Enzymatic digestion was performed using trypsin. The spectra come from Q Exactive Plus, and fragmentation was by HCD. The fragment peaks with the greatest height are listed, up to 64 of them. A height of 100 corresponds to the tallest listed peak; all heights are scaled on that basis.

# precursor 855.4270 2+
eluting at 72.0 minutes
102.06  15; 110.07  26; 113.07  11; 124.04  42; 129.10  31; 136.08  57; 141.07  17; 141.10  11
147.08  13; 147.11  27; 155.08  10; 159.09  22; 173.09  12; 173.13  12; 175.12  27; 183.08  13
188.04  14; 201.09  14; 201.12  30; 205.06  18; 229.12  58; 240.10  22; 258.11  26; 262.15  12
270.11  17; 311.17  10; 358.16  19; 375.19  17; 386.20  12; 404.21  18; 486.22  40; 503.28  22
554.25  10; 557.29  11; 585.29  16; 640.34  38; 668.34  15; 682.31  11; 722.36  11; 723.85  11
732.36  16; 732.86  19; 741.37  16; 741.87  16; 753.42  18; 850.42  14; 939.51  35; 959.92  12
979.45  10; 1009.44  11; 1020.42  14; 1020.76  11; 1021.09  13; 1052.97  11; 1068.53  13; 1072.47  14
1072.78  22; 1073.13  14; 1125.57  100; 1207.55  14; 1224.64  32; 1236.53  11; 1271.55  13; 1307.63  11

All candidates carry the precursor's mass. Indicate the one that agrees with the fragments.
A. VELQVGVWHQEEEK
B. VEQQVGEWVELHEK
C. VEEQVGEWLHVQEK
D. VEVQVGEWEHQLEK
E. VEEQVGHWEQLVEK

C
b and y ions that find a matching peak: 3 for A, 3 for B, 14 for C, 3 for D and 9 for E.

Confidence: 99%
Explained peaks:
ion	m/z
y9	1125.57
b2	229.12
b4	486.22
y5	640.34
y7	939.51
y10	1224.64
y1-18	129.10
a2	201.12
y1	147.11
internal EQ	258.11
immonium H	110.07
immonium W	159.09
internal EQ-18	240.10
y4	503.28
b3	358.16
y12-17^2	732.86
y6	753.42
y3	404.21
y12^2 isotope	741.87
y12^2	741.37
y12-18^2	732.36
b5	585.29
immonium E	102.06
y11-17^2	668.34
y8	1068.53
y3-18	386.20
a5	557.29